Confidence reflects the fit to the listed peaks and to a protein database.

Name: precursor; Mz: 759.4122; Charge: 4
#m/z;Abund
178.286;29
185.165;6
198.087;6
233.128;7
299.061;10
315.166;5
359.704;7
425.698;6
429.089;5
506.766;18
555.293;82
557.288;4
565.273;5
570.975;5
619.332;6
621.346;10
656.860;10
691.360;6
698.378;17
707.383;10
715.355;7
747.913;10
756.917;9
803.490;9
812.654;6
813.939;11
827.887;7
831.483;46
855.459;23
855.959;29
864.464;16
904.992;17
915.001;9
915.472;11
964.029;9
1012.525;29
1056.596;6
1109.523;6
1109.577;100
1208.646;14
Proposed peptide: LVHRDPLPGAQQTVNTVVPPSLSAHC(+57.02)LK
Estimated confidence: almost certain
Modifications: carbamidomethylation on C26 | Calculated mass: 3033.6182 Da | Intensity explained: 80% | Bonds covered: 15 of 27 | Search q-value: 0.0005 | Protein match: Magnesium-transporting ATPase, P-type 1 (mgtA, P0ABB9) | Taxon: Escherichia coli | Observed mass: 3033.620 Da
Labelled peaks:
m/z 557.288: y4
m/z 715.355: y6
m/z 915.472: y8
m/z 1012.525: y9
m/z 506.766: y9^2
m/z 1109.577: y10
m/z 555.293: y10^2
m/z 1208.646: y11
m/z 621.346: b5
m/z 359.704: b6^2
m/z 831.483: b7
m/z 1056.596: b10
m/z 656.860: b12^2
m/z 707.383: b13^2
m/z 756.917: b14^2
m/z 813.939: b15^2
m/z 864.464: b16^2
m/z 698.378: b13-H2O^2
m/z 747.913: b14-H2O^2
m/z 855.459: b16-H2O^2
m/z 904.992: b17-H2O^2
m/z 185.165: a2
m/z 803.490: a7
m/z 315.166: internal TVN
m/z 855.959: b16-H2O^2 13C

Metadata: Origin (species): Escherichia coli. The sample: run type: fraction series; strain: K12; material: affinity pull-down eluate from cell lysate; genotype: SPA-tagged yacL; treatment: anti-FLAG pull-down, bait YacL; extract: sulfo-SDA crosslinked tryptic peptides, peptide size exclusion fraction; fraction: SEC fraction 06. Enzyme used for proteolysis: trypsin. Measured on Orbitrap Fusion Lumos.